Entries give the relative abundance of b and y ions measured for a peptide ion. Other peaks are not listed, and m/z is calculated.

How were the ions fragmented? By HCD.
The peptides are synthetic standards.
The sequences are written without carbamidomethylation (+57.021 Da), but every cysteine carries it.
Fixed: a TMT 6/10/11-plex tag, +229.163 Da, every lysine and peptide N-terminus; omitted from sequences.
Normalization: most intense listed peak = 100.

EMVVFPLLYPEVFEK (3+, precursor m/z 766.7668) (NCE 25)
Masse 359.2128 Int. 1 <b(1)+>
Masse 376.2757 Int. 14 <y(1)+>
Masse 489.2789 Int. 79 <y(6)++>
Masse 505.3183 Int. 18 <y(2)+>
Masse 570.8105 Int. 22 <y(7)++>
Masse 589.3217 Int. 5 <b(3)+>
Masse 652.3867 Int. 40 <y(3)+>
Masse 688.3901 Int. 20 <b(4)+>
Masse 732.4210 Int. 2 <y(10)++>
Masse 751.4551 Int. 16 <y(4)+>
Masse 835.4586 Int. 57 <b(5)+>
Masse 880.4977 Int. 8 <y(5)+>
Masse 932.5113 Int. 1 <b(6)+>
Masse 977.5505 Int. 100 <y(6)+>
Masse 1045.5953 Int. 36 <b(7)+>
Masse 1140.6139 Int. 18 <y(7)+>
Masse 1158.6794 Int. 30 <b(8)+>
Masse 1253.6979 Int. 4 <y(8)+>
Masse 1321.7428 Int. 27 <b(9)+>

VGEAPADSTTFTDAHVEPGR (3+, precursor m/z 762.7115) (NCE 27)
Masse 175.1190 Int. 9 <y(1)+>
Masse 232.1404 Int. 2 <y(2)+>
Masse 329.1932 Int. 100 <y(3)+>
Masse 329.2386 Int. 8 <b(1)+>
Masse 347.6852 Int. 35 <y(6)++>
Masse 383.2037 Int. 33 <y(7)++>
Masse 386.2601 Int. 2 <b(2)+>
Masse 440.7172 Int. 11 <y(8)++>
Masse 458.2358 Int. 60 <y(4)+>
Masse 491.2411 Int. 21 <y(9)++>
Masse 515.3027 Int. 17 <b(3)+>
Masse 557.3042 Int. 42 <y(5)+>
Masse 564.7753 Int. 25 <y(10)++>
Masse 586.3398 Int. 67 <b(4)+>
Masse 615.2991 Int. 22 <y(11)++>
Masse 665.8229 Int. 10 <y(12)++>
Masse 694.3631 Int. 39 <y(6)+>
Masse 709.3389 Int. 20 <y(13)++>
Masse 754.4297 Int. 16 <b(6)+>
Masse 765.4002 Int. 23 <y(7)+>
Masse 766.8524 Int. 4 <y(14)++>
Masse 850.8973 Int. 7 <y(16)++>
Masse 865.4152 Int. 40 <b(15)++>
Masse 869.4566 Int. 33 <b(7)+>
Masse 880.4272 Int. 30 <y(8)+>
Masse 886.4159 Int. 5 <y(17)++>
Masse 914.9494 Int. 32 <b(16)++>
Masse 956.4886 Int. 11 <b(8)+>
Masse 979.4706 Int. 60 <b(17)++>
Masse 981.4749 Int. 36 <y(9)+>
Masse 1056.5078 Int. 2 <b(19)++>
Masse 1057.5364 Int. 12 <b(9)+>
Masse 1128.5432 Int. 19 <y(10)+>
Masse 1158.5840 Int. 11 <b(10)+>
Masse 1229.5909 Int. 14 <y(11)+>
Masse 1305.6525 Int. 2 <b(11)+>
Masse 1330.6385 Int. 2 <y(12)+>
Masse 1521.7271 Int. 4 <b(13)+>
Masse 1592.7642 Int. 5 <b(14)+>

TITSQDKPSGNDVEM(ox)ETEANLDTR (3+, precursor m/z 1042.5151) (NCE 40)
Masse 175.1190 Int. 16 <y(1)+>
Masse 276.1666 Int. 100 <y(2)+>
Masse 331.2179 Int. 29 <b(1)+>
Masse 391.1936 Int. 3 <y(3)+>
Masse 444.3019 Int. 15 <b(2)+>
Masse 504.2776 Int. 2 <y(4)+>
Masse 545.3496 Int. 11 <b(3)+>
Masse 616.8661 Int. 11 <b(7)++>
Masse 618.3206 Int. 2 <y(5)+>
Masse 632.3817 Int. 6 <b(4)+>
Masse 665.3926 Int. 1 <b(8)++>
Masse 689.3577 Int. 12 <y(6)+>
Masse 708.9086 Int. 2 <b(9)++>
Masse 737.4193 Int. 1 <b(10)++>
Masse 760.4402 Int. 5 <b(5)+>
Masse 794.4408 Int. 4 <b(11)++>
Masse 818.4003 Int. 7 <y(7)+>
Masse 851.9542 Int. 23 <b(12)++>
Masse 875.4672 Int. 35 <b(6)+>
Masse 901.4885 Int. 5 <b(13)++>
Masse 919.4479 Int. 8 <y(8)+>
Masse 966.0098 Int. 6 <b(14)++>
Masse 1048.4906 Int. 4 <y(9)+>
Masse 1232.7251 Int. 3 <b(7)+>
Masse 1341.6217 Int. 1 <y(22)++>

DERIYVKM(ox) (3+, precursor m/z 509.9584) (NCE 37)
Masse 166.0532 Int. 5 <y(1)+>
Masse 315.6741 Int. 40 <b(3)++>
Masse 345.1971 Int. 100 <b(1)+>
Masse 372.2161 Int. 7 <b(4)++>
Masse 453.7478 Int. 17 <b(5)++>
Masse 474.2397 Int. 22 <b(2)+>
Masse 503.2820 Int. 17 <b(6)++>
Masse 523.3112 Int. 18 <y(2)+>
Masse 527.8177 Int. 3 <y(6)++>
Masse 592.3390 Int. 17 <y(7)++>
Masse 622.3796 Int. 7 <y(3)+>
Masse 630.3409 Int. 3 <b(3)+>
Masse 681.9109 Int. 2 <b(7)++>
Masse 785.4429 Int. 3 <y(4)+>
Masse 898.5269 Int. 2 <y(5)+>
Masse 906.4882 Int. 3 <b(5)+>
Masse 1005.5566 Int. 7 <b(6)+>

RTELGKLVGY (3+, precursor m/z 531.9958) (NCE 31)
Masse 182.0812 Int. 52 <y(1)+>
Masse 193.6393 Int. 9 <b(1)++>
Masse 239.1026 Int. 76 <y(2)+>
Masse 244.1631 Int. 9 <b(2)++>
Masse 308.6844 Int. 61 <b(3)++>
Masse 338.1711 Int. 13 <y(3)+>
Masse 572.3661 Int. 39 <b(6)++>
Masse 628.9082 Int. 100 <b(7)++>
Masse 678.4424 Int. 67 <b(8)++>
Masse 706.9531 Int. 54 <b(9)++>
Masse 865.5345 Int. 28 <y(6)+>
Masse 978.6185 Int. 37 <y(7)+>
Masse 1107.6611 Int. 11 <y(8)+>

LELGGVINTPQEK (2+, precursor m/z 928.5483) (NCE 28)
Masse 343.2543 Int. 28 <b(1)+>
Masse 376.2757 Int. 48 <y(1)+>
Masse 472.2969 Int. 48 <b(2)+>
Masse 505.3183 Int. 16 <y(2)+>
Masse 585.3809 Int. 54 <b(3)+>
Masse 642.4024 Int. 26 <b(4)+>
Masse 699.4238 Int. 12 <b(5)+>
Masse 730.4297 Int. 100 <y(4)+>
Masse 798.4922 Int. 53 <b(6)+>
Masse 831.4774 Int. 28 <y(5)+>
Masse 911.5764 Int. 42 <b(7)+>
Masse 945.5203 Int. 52 <y(6)+>
Masse 1025.6193 Int. 24 <b(8)+>
Masse 1058.6044 Int. 40 <y(7)+>
Masse 1126.6670 Int. 40 <b(9)+>
Masse 1157.6727 Int. 12 <y(8)+>
Masse 1214.6942 Int. 10 <y(9)+>
Masse 1271.7157 Int. 46 <y(10)+>
Masse 1384.7998 Int. 18 <y(11)+>
Masse 1480.8209 Int. 15 <b(12)+>

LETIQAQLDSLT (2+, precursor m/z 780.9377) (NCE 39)
Masse 120.0655 Int. 2 <y(1)+>
Masse 233.1496 Int. 6 <y(2)+>
Masse 343.2543 Int. 11 <b(1)+>
Masse 472.2969 Int. 27 <b(2)+>
Masse 573.3445 Int. 94 <b(3)+>
Masse 686.4286 Int. 100 <b(4)+>
Masse 814.4872 Int. 100 <b(5)+>
Masse 885.5243 Int. 54 <b(6)+>
Masse 1013.5829 Int. 42 <b(7)+>
Masse 1126.6670 Int. 4 <b(8)+>
Masse 1241.6938 Int. 6 <b(9)+>
Masse 1328.7260 Int. 1 <b(10)+>

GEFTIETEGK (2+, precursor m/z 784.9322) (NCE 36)
Masse 287.1917 Int. 21 <b(1)+>
Masse 376.2757 Int. 26 <y(1)+>
Masse 416.2343 Int. 81 <b(2)+>
Masse 433.2972 Int. 100 <y(2)+>
Masse 562.3398 Int. 33 <y(3)+>
Masse 563.3027 Int. 47 <b(3)+>
Masse 663.3875 Int. 75 <y(4)+>
Masse 664.3503 Int. 81 <b(4)+>
Masse 777.4344 Int. 51 <b(5)+>
Masse 792.4301 Int. 71 <y(5)+>
Masse 905.5141 Int. 41 <y(6)+>
Masse 906.4770 Int. 70 <b(6)+>
Masse 1006.5618 Int. 34 <y(7)+>
Masse 1007.5247 Int. 26 <b(7)+>
Masse 1136.5673 Int. 37 <b(8)+>
Masse 1153.6302 Int. 29 <y(8)+>
Masse 1193.5887 Int. 10 <b(9)+>
Masse 1282.6729 Int. 9 <y(9)+>

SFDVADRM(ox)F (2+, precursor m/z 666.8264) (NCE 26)
Masse 166.0863 Int. 3 <y(1)+>
Masse 313.1216 Int. 6 <y(2)+>
Masse 317.2022 Int. 10 <b(1)+>
Masse 464.2707 Int. 5 <b(2)+>
Masse 469.2228 Int. 37 <y(3)+>
Masse 510.7692 Int. 40 <b(7)++>
Masse 579.2976 Int. 100 <b(3)+>
Masse 584.2869 Int. 17 <b(8)++>
Masse 655.2868 Int. 5 <y(5)+>
Masse 678.3660 Int. 23 <b(4)+>
Masse 749.4031 Int. 16 <b(5)+>
Masse 754.3552 Int. 59 <y(6)+>
Masse 864.4301 Int. 77 <b(6)+>
Masse 869.3822 Int. 3 <y(7)+>
Masse 1016.4506 Int. 5 <y(8)+>

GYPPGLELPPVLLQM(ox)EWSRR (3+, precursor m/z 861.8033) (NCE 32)
Masse 175.1190 Int. 19 <y(1)+>
Masse 287.1917 Int. 12 <b(1)+>
Masse 302.6693 Int. 12 <y(4)++>
Masse 450.2550 Int. 100 <b(2)+>
Masse 547.3077 Int. 6 <b(3)+>
Masse 701.3820 Int. 12 <b(5)+>
Masse 764.4086 Int. 19 <y(12)++>
Masse 814.4661 Int. 12 <b(6)+>
Masse 820.9507 Int. 12 <y(13)++>
Masse 943.5087 Int. 38 <b(7)+>
Masse 1019.0511 Int. 12 <y(17)++>
Masse 1056.5928 Int. 31 <b(8)+>
Masse 1067.5775 Int. 44 <y(18)++>